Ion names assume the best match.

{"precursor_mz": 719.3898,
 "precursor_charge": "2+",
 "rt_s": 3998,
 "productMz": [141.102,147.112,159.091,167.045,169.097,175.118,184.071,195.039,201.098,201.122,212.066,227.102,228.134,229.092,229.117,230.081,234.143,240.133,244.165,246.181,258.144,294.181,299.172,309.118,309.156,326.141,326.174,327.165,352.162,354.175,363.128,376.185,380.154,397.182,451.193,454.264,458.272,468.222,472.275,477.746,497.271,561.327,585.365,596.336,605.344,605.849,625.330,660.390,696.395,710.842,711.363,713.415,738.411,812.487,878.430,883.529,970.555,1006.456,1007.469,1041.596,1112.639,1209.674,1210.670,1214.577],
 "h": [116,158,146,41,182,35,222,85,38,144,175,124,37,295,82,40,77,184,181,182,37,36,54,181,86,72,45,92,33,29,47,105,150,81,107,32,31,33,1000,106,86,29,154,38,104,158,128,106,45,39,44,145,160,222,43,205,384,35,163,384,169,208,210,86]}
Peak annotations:
* 141.10 = int(PA-CO)
* 147.11 = y1
* 169.10 = int(PA)
* 201.10 = a2
* 201.12 = int(EV-CO)
* 212.07 = b2-NH3
* 227.10 = int(PE)
* 228.13 = int(VQ)
* 229.09 = b2
* 229.12 = int(EV)
* 240.13 = int(PAA)
* 246.18 = y2
* 258.14 = int(SAV)
* 299.17 = int(AVQ)
* 309.12 = b3-NH3
* 326.14 = b3
* 327.17 = int(PAAS)
* 354.18 = int(NPAA)
* 380.15 = b4-NH3
* 397.18 = b4
* 451.19 = b5-NH3
* 454.26 = y4-H2O
* 468.22 = b5
* 472.28 = y4
* 497.27 = int(PAASAV)
* 585.37 = y5
* 596.34 = y12-H2O++
* 605.34 = y12++
* 696.40 = y6-NH3
* 713.42 = y6
* 812.49 = y7
* 883.53 = y8
* 970.56 = y9
* 1041.60 = y10
* 1112.64 = y11
* 1209.67 = y12
* 1210.67 = y12 M+1
Peptide call: NNPAASAVQIPEVK (near certain)
Elemental formula: C62H104N18O21
Matched intensity: 72%
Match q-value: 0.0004
Organism: Rattus norvegicus
Neutral mass: 1436.765 Da

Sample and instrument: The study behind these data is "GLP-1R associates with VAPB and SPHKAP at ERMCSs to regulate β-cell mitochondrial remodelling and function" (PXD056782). The analysed material came from Rattus norvegicus. The sample: material: beta cell line (insulinoma cells); extract: anti-FLAG co-immunoprecipitate, on-bead tryptic digest. Digest: trypsin. Note that the data were acquired on Q Exactive with HCD fragmentation.